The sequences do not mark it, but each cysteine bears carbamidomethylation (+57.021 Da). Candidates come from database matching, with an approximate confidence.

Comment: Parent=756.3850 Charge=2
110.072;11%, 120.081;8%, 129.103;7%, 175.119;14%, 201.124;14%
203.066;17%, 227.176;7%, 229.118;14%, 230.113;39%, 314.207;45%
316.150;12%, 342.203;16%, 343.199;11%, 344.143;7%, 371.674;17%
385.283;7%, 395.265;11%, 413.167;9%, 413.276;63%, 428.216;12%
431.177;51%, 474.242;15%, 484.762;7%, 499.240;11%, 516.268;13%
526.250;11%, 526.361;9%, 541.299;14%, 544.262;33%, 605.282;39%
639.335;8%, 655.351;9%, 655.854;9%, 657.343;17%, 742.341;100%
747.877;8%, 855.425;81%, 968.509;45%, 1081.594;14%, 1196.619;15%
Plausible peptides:
#1 SDLDLLLHMNNAR | 0.99
Mods: none
Chemical formula: C63H106N20O21S
Theoretical neutral mass: 1510.7562 Da
Matched intensity: 75%
Cleavages seen: 9 of 12
From protein: Protein THEM6 (THEM6, Q8WUY1)
Organism: Homo sapiens
Labelled peaks:
110.072;11% H immonium, 120.081;8% unknown, 129.103;7% unknown, 175.119;14% y1, 201.124;14% internal DL-CO
203.066;17% b2, 227.176;7% internal LL, 229.118;14% internal DL, 230.113;39% unknown, 314.207;45% unknown
316.150;12% b3, 342.203;16% internal LDL, 343.199;11% unknown, 344.143;7% internal DLD, 371.674;17% y6²⁺
385.283;7% unknown, 395.265;11% unknown, 413.167;9% b4-H2O, 413.276;63% unknown, 428.216;12% y7²⁺
431.177;51% b4, 474.242;15% y4, 484.762;7% y8²⁺, 499.240;11% unknown, 516.268;13% a5
526.250;11% b5-H2O, 526.361;9% unknown, 541.299;14% y9²⁺, 544.262;33% b5, 605.282;39% y5
639.335;8% b6-H2O, 655.351;9% y11²⁺, 655.854;9% y11²⁺ iso1, 657.343;17% b6, 742.341;100% y6
747.877;8% prec-NH3²⁺, 855.425;81% y7, 968.509;45% y8, 1081.594;14% y9, 1196.619;15% y10

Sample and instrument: Material from Homo sapiens was analysed. The method of fragmentation was HCD.